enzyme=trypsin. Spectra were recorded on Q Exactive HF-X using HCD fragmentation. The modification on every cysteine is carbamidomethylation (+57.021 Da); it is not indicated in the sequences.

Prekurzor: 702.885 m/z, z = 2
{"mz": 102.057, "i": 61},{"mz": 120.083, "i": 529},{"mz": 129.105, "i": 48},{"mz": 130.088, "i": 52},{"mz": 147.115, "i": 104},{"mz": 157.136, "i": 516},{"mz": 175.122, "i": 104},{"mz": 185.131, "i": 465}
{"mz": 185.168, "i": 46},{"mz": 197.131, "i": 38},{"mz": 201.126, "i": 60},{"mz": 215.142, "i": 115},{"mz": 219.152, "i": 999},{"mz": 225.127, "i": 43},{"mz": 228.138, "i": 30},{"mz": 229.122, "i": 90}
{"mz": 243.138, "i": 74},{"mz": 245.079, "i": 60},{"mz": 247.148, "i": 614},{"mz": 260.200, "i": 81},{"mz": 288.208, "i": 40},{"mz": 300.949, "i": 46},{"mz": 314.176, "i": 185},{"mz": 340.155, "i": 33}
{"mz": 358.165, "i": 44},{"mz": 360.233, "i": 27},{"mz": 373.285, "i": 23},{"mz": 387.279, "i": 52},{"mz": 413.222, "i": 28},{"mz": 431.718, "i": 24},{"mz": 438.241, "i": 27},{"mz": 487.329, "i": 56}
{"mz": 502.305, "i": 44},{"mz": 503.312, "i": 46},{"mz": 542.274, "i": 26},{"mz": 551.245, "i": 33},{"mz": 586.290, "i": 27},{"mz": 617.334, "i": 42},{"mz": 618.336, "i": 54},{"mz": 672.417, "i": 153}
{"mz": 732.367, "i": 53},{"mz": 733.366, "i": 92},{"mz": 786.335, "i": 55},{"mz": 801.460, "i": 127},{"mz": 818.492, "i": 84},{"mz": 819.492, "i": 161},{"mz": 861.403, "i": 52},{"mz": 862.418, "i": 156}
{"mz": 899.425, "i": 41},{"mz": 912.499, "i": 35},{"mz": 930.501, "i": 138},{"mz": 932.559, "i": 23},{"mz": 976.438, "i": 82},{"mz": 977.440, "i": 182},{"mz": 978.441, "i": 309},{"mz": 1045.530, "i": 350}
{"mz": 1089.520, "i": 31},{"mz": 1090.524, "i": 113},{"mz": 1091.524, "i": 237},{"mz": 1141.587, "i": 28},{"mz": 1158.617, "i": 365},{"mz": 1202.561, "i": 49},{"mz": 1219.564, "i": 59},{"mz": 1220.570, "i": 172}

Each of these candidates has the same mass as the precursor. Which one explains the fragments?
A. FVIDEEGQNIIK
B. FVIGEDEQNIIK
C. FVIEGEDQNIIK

The answer is A. Matched fragment ions of the b and y series: 11 for A, 8 for B and 8 for C.

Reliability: 99%
Assigned peaks: 102.057: imm E; 120.083: imm F; 129.105: y1-H2O; 130.088: y1-NH3; 147.115: y1; 201.126: internal ID-CO; 219.152: a2; 228.138: internal NI; 229.122: internal ID; 245.079: internal DE; 247.148: b2; 260.200: y2; 340.155: internal IDE-H2O; 358.165: internal IDE; 360.233: b3; 373.285: y3; 413.222: internal GQNI; 487.329: y4; 586.290: b5-H2O; 672.417: y6; 801.460: y7; 912.499: y8-H2O; 930.501: y8; 1045.530: y9; 1141.587: y10-NH3; 1158.617: y10
Another precursor seems to contribute: ALELDEDDDVLR [z=2] - 175.122: y1; 185.131: b2; 288.208: y2; 314.176: b3; 387.279: y3; 502.305: y4; 617.334: y5; 732.367: y6; 861.403: y7; 976.438: y8; 1089.520: y9